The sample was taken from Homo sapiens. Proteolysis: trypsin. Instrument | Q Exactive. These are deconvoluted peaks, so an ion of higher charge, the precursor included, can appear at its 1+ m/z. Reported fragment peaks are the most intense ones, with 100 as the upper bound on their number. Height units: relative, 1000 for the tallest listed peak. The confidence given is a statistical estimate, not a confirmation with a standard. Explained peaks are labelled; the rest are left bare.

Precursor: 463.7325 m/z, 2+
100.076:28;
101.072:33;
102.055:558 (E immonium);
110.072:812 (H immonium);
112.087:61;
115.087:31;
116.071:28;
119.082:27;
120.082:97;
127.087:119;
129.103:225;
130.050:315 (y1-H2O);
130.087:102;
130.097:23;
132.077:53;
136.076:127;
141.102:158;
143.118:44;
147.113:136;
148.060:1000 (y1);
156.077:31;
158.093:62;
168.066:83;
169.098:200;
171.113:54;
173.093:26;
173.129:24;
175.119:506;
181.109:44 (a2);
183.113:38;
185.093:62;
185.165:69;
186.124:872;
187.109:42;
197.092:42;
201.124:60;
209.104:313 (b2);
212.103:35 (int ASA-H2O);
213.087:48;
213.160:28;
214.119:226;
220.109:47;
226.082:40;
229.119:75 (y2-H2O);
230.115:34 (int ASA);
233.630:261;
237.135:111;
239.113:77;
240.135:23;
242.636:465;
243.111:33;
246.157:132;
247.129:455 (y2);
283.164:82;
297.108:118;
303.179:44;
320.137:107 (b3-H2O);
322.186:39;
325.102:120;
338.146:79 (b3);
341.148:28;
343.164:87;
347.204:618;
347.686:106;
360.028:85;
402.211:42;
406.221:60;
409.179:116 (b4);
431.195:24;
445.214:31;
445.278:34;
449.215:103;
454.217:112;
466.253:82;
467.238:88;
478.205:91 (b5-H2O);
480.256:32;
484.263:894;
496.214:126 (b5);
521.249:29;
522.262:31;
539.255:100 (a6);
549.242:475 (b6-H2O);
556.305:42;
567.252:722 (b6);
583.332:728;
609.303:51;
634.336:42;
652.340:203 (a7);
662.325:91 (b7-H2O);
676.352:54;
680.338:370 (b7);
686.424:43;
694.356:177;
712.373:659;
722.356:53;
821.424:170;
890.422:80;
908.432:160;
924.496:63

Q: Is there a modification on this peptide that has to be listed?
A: No reportable modification.

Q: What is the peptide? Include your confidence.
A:
1. HAEASAIVE | 0.99

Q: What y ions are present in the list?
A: y1 and y2.

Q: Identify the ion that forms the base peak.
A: m/z: 148.060 | Ion: y1 | Description: the last residue (E), charge 1+

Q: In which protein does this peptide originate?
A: Pumilio homolog 3 (PUM3, Q15397), residues 248 to 256.

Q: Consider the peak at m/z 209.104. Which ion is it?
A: m/z 209.104 = b2; the first 2 residues (HA), charge 1+.